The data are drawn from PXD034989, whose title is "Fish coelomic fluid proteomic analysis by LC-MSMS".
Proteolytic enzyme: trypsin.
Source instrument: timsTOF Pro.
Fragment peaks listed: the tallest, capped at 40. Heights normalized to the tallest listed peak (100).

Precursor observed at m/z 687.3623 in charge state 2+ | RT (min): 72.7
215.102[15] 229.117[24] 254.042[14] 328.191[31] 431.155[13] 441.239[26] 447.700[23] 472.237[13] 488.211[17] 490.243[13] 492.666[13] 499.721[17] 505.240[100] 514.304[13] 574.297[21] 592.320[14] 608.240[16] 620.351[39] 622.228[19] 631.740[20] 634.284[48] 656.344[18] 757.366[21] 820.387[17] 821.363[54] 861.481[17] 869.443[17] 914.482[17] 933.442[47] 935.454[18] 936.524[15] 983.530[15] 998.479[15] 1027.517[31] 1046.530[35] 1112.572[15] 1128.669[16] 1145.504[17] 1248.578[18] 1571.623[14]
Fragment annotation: y4 = 505.24 | y5 = 634.28 | y7 = 933.44 | y8 = 1046.53 | b2 = 229.12 | y4-NH3 = 488.21 | y7-CH4SO = 869.44
Candidate: IDVLLWEPM(ox)NK (99%)
Modifications: oxidation on M9
Molecular formula: C63H100N14O18S
Error: +2.9 ppm
Share of listed intensity explained: 31%
Observed mass: 1372.710 Da
Residues whose order the peaks leave open: I1-D2, L5-W6, P8-K11